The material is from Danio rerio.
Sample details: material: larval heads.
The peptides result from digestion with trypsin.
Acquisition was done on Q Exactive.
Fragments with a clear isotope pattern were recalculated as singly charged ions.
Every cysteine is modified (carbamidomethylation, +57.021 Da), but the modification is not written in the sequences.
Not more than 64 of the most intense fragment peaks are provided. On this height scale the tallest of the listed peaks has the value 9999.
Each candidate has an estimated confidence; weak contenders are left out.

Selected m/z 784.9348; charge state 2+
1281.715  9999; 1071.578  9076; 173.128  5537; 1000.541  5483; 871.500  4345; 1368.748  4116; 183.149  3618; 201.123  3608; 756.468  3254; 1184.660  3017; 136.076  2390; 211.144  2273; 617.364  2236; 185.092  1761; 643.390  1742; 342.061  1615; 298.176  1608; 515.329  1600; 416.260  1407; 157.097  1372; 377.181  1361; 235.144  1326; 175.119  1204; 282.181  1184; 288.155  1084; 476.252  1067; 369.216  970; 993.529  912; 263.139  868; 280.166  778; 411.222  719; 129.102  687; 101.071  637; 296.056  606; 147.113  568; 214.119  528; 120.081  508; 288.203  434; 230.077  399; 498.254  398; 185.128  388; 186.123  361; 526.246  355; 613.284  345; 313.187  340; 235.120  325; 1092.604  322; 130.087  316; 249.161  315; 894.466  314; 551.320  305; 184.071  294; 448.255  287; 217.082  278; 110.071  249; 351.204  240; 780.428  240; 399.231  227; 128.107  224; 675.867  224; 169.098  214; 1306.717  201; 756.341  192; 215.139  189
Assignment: TVSPLAEDLQVQIR 99%
Modifications: none | Formula: C68H117N19O23 | Calculated mass: 1567.8570 Da | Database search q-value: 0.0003 | Stretches of unproven order: T1-V2
Ions assigned: imm(Q) 101.071 | internal SP-CO 157.097 | a2 173.128 | y1 175.119 | internal PL-CO 183.149 | internal SP 185.092 | internal LA 185.128 | b2 201.123 | internal PL 211.144 | internal SPL-H2O 280.166 | internal PLA 282.181 | b3 288.155 | y2 288.203 | internal SPL 298.176 | internal SPLA 369.216 | y3-NH3 399.231 | internal PLAE 411.222 | y3 416.260 | y4 515.329 | b6-H2O 551.320 | y5 643.390 | y12-H2O²⁺ 675.867 | y6 756.468 | y7 871.500 | y8 1000.541 | y9 1071.578 | y10 1184.660 | y11 1281.715 | y12 1368.748